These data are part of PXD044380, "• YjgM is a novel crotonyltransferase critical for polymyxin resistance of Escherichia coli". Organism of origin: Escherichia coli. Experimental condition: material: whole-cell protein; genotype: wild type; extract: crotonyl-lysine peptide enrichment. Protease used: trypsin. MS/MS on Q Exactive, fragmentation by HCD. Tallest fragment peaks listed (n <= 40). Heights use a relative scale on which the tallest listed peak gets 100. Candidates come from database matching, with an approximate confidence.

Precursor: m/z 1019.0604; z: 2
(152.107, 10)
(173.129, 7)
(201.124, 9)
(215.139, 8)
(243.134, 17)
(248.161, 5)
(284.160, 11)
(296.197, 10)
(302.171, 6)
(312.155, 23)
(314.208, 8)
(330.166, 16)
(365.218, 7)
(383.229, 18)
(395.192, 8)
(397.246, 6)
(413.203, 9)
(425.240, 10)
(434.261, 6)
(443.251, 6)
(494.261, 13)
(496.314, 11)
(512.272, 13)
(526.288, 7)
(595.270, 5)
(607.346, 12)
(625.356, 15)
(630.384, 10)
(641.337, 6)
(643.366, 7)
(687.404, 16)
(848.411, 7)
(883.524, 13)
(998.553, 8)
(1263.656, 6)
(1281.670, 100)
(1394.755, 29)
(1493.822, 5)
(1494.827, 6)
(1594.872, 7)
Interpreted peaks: 173.13 -> int(SI-28), 201.12 -> int(SI), 215.14 -> a2, 243.13 -> b2, 248.16 -> y2, 284.16 -> int(PVS), 296.20 -> int(ITV-18), 302.17 -> a3, 312.16 -> b3-18, 314.21 -> int(ITV), 330.17 -> b3, 383.23 -> int(PVSV), 425.24 -> b4-18, 434.26 -> y4, 443.25 -> b4, 526.29 -> b5-18, 595.27 -> int(PADDK(+68.03)), 625.36 -> b6-18, 630.38 -> y6, 641.34 -> y12^2, 643.37 -> b6, 687.40 -> y7, 883.52 -> y8, 998.55 -> y9, 1263.66 -> y12-18, 1281.67 -> y12, 1394.76 -> y13, 1493.82 -> y14, 1494.83 -> y14 iso1, 1594.87 -> y15
Leading candidate: LESITVLPADDK(+68.03)GPVSVTK [99%]
Modified residues: crotonylation on K12
Precursor error: +1.0 ppm
Intensity explained: 81%
Backbone bonds with an ion: 12 of 18
Protein match: Valine--tRNA ligase (valS, Q8XCB3)
Taxon: Escherichia coli
Order not shown by the fragments: L1-E2, P8-D10, P14-V15, S16-V17, T18-K19